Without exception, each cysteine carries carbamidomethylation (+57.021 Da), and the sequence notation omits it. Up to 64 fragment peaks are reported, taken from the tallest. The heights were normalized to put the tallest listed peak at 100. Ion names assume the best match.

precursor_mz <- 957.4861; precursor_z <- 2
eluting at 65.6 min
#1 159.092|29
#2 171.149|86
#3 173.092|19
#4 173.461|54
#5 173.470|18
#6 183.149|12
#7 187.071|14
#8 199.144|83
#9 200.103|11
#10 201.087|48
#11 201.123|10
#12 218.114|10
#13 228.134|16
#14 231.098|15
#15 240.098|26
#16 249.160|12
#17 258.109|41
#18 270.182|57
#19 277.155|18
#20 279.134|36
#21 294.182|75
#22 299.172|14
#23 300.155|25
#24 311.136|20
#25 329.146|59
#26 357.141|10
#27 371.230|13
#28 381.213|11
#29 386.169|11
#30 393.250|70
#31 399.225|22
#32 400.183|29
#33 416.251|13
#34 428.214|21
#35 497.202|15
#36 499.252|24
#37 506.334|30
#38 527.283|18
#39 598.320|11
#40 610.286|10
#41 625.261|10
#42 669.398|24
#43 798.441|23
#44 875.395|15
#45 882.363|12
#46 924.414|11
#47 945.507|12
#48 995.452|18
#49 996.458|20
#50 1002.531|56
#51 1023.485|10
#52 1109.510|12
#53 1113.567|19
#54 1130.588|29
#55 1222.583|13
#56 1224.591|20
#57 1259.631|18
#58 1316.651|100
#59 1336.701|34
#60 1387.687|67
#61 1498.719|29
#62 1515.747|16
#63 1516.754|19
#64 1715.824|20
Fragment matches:
- y2 +FK, 294.182
- y3 +V, 393.250
- y4 +I, 506.334
- y5 +Y, 669.398
- y6 +E, 798.441
- y7 +F, 945.507
- y8 +G, 1002.531
- y9 +Q, 1130.588
- y10 +E, 1259.631
- y11 +G, 1316.651
- y12 +A, 1387.687
- y13 +Q, 1515.747
- y15 +AE, 1715.824
- b2 +VV, 199.144
- b3 +A, 270.182
- b4 +E, 399.225
- b5 +Q, 527.283
- b6 +A, 598.320
- y2-NH3, 277.155
- y9-NH3, 1113.567
- y13-NH3, 1498.719
- b4-H2O, 381.213
- a2, 171.149
- a4, 371.230
- int. AE-CO, 173.092
- int. GE, 187.071
- int. QA, 200.103
- int. AE, 201.087
- int. EQ-H2O, 240.098
- int. EQ, 258.109
- int. VAE, 300.155
- int. AEQ-H2O, 311.136
- int. AEQ, 329.146
- int. EQAG, 386.169
- int. AEQA, 400.183
- int. VAEQ, 428.214
- int. GFEY, 497.202
- y13 13C, 1516.754
First choice: VVAEQAGEQGFEYIVFK
Match confidence: 0.99
Precursor error: +0.3 ppm | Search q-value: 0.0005 | Residues whose order the peaks leave open: F16-K17

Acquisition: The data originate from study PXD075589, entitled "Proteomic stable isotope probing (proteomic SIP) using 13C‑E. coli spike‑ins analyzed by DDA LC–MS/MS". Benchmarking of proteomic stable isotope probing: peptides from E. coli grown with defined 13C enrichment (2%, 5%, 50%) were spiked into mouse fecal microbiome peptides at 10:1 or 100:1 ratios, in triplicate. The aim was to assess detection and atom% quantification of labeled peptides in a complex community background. Conditions of this sample: organism: mouse gut microbiome with Escherichia coli spike-in; material: feces peptides spiked with E. coli peptides; treatment: 13C-labeled E. coli peptide spike-in; dose: 2 atom% 13C. The sample was digested using trypsin. Fragmentation: HCD; instrument: Orbitrap Fusion.